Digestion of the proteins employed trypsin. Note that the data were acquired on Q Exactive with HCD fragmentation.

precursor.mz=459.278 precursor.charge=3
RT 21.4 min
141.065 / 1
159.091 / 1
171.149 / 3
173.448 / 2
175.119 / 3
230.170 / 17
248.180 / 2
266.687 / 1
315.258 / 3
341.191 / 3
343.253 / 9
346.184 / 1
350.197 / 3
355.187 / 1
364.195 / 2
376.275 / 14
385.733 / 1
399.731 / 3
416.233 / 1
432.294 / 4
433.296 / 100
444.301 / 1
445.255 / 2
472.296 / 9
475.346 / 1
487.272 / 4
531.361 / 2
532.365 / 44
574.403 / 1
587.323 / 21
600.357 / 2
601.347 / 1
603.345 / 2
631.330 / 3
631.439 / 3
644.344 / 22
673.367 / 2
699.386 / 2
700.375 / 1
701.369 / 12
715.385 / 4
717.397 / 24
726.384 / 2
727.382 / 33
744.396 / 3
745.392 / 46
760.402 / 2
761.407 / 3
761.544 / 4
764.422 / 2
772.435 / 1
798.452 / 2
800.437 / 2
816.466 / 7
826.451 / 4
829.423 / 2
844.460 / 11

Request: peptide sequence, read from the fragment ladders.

For precursor m/z 459.278 and charge 3+: neutral mass 1374.812 Da.

y series from the C-terminal end, starting value H2O + H+ (19.018):
y1 376.275: +357.257 = K(+229.16)
y2 433.296: +57.021 = G
y3 532.365: +99.069 = V
y4 631.439: +99.074 = V
From the final y ion to the full peptide (MH+): 744.38 = a stretch of undetermined residues

From a start of one proton (1.007), the b ions read from the N-terminal end:
b1 343.253: +342.246 = L/I with the terminal +229.16
b2 472.296: +129.043 = E
b3 587.323: +115.027 = D
b4 644.344: +57.021 = G
b5 745.392: +101.048 = T
b6 844.460: +99.068 = V
Whole peptide (MH+, less water) minus the last b ion: 513.35 = a gap, perhaps K(+229.16) + R

Calculated mass 1374.812 Da; matched peptide [+229.1629]-LEDGTVVGK[+229.1629]. The masses do not tell L from I, so that choice is not read from the ladders.

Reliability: very strong
Fragment assignments: {"376.28": "y1", "433.30": "y2", "532.37": "y3", "266.69": "y3++", "631.44": "y4", "343.25": "b1", "472.30": "b2", "587.32": "b3", "644.34": "b4", "745.39": "b5", "844.46": "b6", "727.38": "b5-H2O", "826.45": "b6-H2O", "315.26": "a1", "444.30": "a2", "717.40": "a5", "816.47": "a6", "230.17": "whole tag"}